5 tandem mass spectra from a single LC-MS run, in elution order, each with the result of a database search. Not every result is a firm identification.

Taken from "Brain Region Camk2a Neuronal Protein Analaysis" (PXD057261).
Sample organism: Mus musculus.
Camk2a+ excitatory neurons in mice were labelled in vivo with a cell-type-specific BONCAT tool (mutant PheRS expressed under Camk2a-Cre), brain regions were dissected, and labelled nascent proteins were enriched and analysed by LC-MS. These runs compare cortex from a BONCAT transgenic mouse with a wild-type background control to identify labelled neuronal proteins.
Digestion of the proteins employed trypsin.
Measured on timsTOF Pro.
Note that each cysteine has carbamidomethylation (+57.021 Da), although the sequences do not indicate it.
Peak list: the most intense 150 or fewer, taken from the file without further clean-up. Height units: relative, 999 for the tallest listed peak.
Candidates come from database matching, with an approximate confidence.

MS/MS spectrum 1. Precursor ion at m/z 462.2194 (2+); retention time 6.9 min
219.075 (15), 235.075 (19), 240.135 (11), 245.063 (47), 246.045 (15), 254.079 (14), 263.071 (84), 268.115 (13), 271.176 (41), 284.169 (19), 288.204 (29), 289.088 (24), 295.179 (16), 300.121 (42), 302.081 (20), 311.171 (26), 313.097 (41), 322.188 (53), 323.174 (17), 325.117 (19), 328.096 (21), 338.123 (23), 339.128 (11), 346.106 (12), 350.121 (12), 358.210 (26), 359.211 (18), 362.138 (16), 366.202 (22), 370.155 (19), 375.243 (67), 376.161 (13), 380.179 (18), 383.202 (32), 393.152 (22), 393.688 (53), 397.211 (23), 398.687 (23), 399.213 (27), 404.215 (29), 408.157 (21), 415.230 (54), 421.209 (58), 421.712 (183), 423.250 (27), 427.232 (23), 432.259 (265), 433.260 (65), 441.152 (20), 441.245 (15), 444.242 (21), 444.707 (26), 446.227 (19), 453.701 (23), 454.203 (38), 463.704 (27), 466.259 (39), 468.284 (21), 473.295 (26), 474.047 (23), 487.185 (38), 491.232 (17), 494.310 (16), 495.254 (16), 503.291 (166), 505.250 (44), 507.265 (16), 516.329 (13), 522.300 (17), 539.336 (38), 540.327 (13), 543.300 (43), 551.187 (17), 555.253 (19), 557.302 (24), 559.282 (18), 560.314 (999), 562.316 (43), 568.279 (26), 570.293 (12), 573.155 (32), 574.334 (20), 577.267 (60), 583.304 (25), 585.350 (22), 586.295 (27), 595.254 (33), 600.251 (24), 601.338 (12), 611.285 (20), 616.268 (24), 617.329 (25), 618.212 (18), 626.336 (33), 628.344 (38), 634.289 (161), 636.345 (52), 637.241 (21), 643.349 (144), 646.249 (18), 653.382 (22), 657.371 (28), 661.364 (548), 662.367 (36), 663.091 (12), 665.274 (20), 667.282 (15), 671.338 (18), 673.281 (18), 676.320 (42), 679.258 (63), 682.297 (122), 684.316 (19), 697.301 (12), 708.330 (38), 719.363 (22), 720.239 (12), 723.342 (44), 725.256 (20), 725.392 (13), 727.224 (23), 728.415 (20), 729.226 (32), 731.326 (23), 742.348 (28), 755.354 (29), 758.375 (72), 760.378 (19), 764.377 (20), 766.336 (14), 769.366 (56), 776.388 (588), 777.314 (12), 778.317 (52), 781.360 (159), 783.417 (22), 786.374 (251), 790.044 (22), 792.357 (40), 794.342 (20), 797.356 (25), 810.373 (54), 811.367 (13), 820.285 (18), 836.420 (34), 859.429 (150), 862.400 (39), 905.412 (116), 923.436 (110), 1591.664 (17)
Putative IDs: {"M[Oxidation]DTGAGSIR": 0.99}
Backbone bonds with an ion: 7 of 8; Protein's organism: Mus musculus
Labelled peaks: 288.204 is y2; 375.243 is y3; 432.259 is y4; 503.291 is y5; 560.314 is y6; 661.364 is y7; 776.388 is y8; 263.071 is b2; 271.176 is y2-NH3; 358.210 is y3-NH3; 415.230 is y4-NH3; 543.300 is y6-NH3; 643.349 is y7-H2O; 758.375 is y8-H2O; 380.179 is y8-NH3²⁺; 245.063 is b2-H2O; 300.121 is b3-CH4SO; 346.106 is b3-H2O; 618.212 is b7-H2O; 235.075 is a2; 453.701 is prec-NH3²⁺; 433.260 is y4 M+1; 662.367 is y7 M+1

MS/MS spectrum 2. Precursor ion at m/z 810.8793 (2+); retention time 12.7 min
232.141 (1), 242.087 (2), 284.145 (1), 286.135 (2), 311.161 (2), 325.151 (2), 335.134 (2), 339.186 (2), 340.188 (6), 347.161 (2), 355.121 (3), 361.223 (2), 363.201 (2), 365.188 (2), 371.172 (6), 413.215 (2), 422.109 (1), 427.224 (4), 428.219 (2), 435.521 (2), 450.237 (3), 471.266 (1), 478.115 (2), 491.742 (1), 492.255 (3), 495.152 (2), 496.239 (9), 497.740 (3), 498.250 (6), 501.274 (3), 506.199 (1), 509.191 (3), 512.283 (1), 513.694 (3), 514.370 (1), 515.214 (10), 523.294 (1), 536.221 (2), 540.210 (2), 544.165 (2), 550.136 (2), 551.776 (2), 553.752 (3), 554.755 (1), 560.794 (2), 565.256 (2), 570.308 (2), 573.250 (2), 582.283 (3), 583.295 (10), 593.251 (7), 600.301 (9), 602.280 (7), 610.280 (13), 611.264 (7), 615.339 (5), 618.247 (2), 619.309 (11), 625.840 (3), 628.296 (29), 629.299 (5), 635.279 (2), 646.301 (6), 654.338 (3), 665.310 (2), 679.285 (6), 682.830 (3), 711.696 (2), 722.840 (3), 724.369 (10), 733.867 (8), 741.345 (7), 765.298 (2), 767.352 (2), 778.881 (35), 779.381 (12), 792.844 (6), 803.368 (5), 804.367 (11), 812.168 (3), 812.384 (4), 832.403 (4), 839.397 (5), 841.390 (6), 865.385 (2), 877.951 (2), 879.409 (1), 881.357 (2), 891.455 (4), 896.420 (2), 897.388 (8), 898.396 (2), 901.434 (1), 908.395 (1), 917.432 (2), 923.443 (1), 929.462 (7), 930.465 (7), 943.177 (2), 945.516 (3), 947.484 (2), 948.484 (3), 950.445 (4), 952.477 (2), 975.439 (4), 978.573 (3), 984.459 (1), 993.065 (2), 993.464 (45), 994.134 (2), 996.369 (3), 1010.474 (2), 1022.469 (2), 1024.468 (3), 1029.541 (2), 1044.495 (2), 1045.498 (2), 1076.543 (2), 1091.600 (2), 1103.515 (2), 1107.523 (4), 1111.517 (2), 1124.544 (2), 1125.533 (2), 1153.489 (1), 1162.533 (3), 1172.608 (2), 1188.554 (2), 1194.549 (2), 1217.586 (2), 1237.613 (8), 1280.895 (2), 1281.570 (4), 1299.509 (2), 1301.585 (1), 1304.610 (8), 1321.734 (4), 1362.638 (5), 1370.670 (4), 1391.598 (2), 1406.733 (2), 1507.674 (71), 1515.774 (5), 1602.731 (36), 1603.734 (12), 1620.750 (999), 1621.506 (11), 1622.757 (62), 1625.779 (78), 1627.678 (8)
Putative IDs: {"LPESSNPGDLTM[Oxidation]TSR": 0.60}
Labelled peaks: 363.201 is y3; 724.369 is y6; 839.397 is y7; 896.420 is y8; 993.464 is y9; 1107.523 is y10; 1194.549 is y11; 1281.570 is y12; 1507.674 is y14; 340.188 is b3; 427.224 is b4; 628.296 is b6; 897.388 is b9; 1010.474 is b10; 1111.517 is b11; 975.439 is y9-H2O; 496.239 is b5-H2O; 610.280 is b6-H2O; 611.264 is b6-NH3; 600.301 is a6; 778.881 is prec-CH4SO²⁺; 1620.750 is prec; 629.299 is b6 M+1; 779.381 is prec-CH4SO²⁺ M+1; 898.396 is b9 M+1

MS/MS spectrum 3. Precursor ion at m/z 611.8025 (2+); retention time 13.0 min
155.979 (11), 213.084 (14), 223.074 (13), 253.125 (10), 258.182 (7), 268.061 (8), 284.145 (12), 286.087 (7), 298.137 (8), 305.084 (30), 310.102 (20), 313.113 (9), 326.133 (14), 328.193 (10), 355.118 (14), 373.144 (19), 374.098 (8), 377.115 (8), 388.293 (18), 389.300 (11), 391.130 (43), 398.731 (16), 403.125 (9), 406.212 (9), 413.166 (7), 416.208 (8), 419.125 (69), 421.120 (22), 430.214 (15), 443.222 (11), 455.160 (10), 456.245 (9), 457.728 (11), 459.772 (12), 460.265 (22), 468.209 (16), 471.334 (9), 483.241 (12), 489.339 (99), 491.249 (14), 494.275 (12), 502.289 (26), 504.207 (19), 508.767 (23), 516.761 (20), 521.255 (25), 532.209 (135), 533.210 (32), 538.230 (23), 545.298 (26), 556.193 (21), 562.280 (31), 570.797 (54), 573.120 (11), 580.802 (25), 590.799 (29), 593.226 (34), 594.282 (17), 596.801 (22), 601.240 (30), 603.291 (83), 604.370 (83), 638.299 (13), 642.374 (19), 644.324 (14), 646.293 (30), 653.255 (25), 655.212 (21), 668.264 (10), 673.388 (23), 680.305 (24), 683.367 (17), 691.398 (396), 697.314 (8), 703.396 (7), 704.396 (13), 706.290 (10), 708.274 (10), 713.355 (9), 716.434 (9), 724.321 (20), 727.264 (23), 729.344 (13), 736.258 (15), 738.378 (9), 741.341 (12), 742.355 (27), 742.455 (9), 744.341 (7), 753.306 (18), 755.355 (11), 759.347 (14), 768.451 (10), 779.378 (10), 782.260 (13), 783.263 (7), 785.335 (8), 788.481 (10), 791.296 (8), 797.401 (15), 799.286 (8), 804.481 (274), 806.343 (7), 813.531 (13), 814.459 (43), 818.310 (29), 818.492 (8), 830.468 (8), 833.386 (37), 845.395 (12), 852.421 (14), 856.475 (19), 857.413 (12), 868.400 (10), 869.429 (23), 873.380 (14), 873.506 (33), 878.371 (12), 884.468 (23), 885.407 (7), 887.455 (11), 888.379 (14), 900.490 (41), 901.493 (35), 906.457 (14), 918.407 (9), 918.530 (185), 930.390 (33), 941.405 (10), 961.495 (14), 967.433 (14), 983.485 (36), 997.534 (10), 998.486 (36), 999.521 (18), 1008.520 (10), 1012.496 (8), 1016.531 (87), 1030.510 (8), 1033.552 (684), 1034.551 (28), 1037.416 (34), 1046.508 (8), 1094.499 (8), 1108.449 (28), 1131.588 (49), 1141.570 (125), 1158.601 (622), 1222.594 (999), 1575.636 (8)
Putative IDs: {"[Acetyl]-M[Oxidation]DNLSDTLKK": 0.99}
Backbone bonds with an ion: 7 of 9
Labelled peaks: 388.293 is y3; 489.339 is y4; 604.370 is y5; 691.398 is y6; 804.481 is y7; 918.530 is y8; 459.772 is y8²⁺; 1033.552 is y9; 305.084 is b2; 419.125 is b3; 532.209 is b4; 258.182 is y2-NH3; 471.334 is y4-H2O; 673.388 is y6-H2O; 1016.531 is y9-NH3; 508.767 is y9-NH3²⁺; 468.209 is b4-CH4SO; 601.240 is b5-H2O; 930.390 is b8-H2O; 1012.496 is b9-CH4SO; 391.130 is a3; 603.291 is prec-NH3²⁺; 533.210 is b4 M+1; 1034.551 is y9 M+1

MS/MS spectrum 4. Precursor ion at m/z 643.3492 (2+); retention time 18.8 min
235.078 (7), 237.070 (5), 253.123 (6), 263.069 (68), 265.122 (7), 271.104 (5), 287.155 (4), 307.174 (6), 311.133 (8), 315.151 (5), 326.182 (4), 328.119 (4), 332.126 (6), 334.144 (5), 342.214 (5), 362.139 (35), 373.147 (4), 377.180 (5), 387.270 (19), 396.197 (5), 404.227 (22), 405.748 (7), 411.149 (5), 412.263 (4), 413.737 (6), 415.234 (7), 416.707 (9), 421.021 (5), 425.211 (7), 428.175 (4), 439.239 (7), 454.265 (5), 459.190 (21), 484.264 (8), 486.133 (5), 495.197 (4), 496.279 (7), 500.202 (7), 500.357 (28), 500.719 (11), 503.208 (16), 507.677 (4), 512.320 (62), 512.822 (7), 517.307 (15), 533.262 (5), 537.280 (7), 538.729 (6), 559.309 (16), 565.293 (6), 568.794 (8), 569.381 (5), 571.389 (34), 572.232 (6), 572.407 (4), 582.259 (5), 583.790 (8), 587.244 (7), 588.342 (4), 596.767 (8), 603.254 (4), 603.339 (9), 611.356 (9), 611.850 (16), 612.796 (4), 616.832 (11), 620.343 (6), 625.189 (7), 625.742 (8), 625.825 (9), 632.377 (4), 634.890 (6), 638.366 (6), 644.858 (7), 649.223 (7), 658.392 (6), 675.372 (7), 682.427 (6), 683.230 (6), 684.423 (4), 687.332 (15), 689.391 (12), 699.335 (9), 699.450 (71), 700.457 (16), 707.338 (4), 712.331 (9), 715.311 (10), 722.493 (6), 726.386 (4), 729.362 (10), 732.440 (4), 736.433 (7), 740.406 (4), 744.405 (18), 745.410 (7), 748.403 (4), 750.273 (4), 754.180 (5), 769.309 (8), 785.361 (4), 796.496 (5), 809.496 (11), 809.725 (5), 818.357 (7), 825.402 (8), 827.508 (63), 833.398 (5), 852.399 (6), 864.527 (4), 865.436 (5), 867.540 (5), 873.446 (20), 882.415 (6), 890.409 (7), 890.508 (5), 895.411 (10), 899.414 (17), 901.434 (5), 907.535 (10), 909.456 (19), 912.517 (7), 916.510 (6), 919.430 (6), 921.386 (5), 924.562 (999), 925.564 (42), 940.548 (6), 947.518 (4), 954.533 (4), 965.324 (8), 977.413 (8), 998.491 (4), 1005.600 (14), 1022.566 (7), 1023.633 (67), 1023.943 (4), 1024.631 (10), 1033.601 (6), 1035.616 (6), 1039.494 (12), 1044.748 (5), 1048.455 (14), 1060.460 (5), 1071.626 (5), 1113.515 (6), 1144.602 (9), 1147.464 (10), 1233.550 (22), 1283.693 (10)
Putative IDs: {"M[Oxidation]DVPPAILATNK": 0.90}
Backbone bonds with an ion: 3 of 11; Protein's organism: Mus musculus
Labelled peaks: 827.508 is y8; 924.562 is y9; 1023.633 is y10; 512.320 is y10²⁺; 263.069 is b2; 362.139 is b3; 415.234 is y4-H2O; 809.496 is y8-H2O; 405.748 is y8-NH3²⁺; 907.535 is y9-NH3; 235.078 is a2; 334.144 is a3; 611.356 is prec-CH4SO²⁺; 512.822 is y10²⁺ M+1; 925.564 is y9 M+1; 1024.631 is y10 M+1

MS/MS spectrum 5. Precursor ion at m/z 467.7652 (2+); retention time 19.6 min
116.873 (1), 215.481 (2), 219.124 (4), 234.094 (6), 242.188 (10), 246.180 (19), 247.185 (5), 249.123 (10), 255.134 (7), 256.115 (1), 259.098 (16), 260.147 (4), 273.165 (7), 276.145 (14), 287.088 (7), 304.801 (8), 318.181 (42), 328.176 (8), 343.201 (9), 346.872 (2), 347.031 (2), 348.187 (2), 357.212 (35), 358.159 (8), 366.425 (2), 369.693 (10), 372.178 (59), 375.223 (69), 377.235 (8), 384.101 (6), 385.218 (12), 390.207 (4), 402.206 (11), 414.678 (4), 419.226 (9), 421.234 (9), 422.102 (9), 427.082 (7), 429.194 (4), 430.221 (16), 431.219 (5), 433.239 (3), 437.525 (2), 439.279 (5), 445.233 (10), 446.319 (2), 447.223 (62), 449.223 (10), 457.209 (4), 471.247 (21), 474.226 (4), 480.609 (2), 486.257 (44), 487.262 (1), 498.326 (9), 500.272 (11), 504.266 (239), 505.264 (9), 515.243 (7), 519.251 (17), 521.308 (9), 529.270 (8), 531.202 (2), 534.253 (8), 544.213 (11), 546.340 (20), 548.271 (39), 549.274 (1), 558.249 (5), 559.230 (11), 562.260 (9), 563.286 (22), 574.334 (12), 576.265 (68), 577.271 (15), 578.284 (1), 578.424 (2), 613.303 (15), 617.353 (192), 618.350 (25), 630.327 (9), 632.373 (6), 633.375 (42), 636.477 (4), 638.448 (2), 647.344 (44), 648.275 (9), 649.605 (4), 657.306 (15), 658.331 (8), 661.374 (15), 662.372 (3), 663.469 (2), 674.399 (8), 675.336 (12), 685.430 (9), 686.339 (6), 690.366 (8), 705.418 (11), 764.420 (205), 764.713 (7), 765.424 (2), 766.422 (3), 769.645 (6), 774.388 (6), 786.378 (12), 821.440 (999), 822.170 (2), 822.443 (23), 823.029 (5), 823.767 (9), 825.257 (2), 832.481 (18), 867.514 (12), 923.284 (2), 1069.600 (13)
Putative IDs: unassigned